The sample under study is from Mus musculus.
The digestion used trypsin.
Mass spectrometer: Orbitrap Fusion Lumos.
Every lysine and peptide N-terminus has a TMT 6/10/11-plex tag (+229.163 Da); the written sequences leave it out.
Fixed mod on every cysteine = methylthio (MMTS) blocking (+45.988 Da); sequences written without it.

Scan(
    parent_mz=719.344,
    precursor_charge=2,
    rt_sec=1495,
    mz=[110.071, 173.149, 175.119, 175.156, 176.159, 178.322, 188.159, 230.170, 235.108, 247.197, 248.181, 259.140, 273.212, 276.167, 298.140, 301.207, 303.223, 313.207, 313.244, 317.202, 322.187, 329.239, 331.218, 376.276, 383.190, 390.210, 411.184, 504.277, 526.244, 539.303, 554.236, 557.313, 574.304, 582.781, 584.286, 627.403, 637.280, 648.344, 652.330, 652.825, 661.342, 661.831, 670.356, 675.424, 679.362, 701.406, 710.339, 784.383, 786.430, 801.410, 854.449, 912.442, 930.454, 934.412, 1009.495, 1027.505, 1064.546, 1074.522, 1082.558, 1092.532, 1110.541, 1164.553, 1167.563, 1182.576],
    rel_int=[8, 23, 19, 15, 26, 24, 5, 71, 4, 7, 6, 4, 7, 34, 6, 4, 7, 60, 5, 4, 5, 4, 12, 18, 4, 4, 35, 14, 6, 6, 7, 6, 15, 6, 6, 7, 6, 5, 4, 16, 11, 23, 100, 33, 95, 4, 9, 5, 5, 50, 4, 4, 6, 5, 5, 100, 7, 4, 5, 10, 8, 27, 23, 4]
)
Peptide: T(+79.97)PEPAEVETR
Estimated confidence: high
PTMs: phosphorylation on T1
Elemental formula: C55[13C]4H98N14[15N]O24P
Calculated monoisotopic mass: 1436.6751 Da
Matched intensity: 46%
Bonds covered: 6 of 9
Cleavage: one end was not made by the enzyme
Matched peaks:
- 175.119: y1
- 230.170: intact tag
- 259.140: y2-NH3
- 276.167: y2
- 298.140: internal-EPA
- 383.190: a1
- 411.184: b1
- 504.277: y4
- 539.303: b3-H3PO4
- 637.280: b3
- 670.356: parent-H3PO4++
- 710.339: parent-H2O++
- 784.383: y7-NH3
- 801.410: y7
- 912.442: y8-H2O
- 930.454: y8
- 934.412: b6
- 1009.495: y9-H2O
- 1027.505: y9
- 1064.546: b8-H3PO4